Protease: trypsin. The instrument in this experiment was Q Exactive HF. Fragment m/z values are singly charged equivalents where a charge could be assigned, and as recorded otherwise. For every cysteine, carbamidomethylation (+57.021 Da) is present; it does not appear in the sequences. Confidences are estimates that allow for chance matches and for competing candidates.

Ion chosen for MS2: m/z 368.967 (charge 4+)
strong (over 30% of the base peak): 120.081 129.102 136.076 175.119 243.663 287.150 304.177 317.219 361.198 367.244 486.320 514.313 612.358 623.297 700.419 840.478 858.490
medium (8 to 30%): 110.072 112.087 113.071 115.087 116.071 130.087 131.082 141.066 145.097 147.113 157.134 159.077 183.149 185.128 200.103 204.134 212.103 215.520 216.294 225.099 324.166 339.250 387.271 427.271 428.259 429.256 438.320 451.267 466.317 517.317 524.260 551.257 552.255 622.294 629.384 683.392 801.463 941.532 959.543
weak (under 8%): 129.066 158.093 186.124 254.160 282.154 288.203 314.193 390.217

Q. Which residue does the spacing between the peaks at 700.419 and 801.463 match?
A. A residue mass of 101.048, that of threonine (T), matches the observed gap of 101.044.

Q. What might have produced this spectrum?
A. FRPLTGTAGQIRR
Posterior probability: 99%

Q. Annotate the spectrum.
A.
112.087: imm(R-NH3)
120.081: imm(F)
129.066: internal AG
131.082: internal TG-CO
141.066: internal TG-H2O
158.093: y1-NH3
159.077: internal TG
175.119: y1
254.160: internal RP
287.150: b2-NH3
304.177: b2
314.193: y2-NH3
367.244: internal RPL
486.320: a4
514.313: b4
612.358: y5-NH3
629.384: y5
683.392: y6-NH3
700.419: y6
801.463: y7
840.478: y8-H2O
858.490: y8
941.532: y9-H2O
959.543: y9

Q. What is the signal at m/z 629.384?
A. The peak at m/z 629.384 is assigned to y5, which represents the last 5 residues (GQIRR), charge 1+.

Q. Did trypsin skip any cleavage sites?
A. 1; cleavage was missed after R12.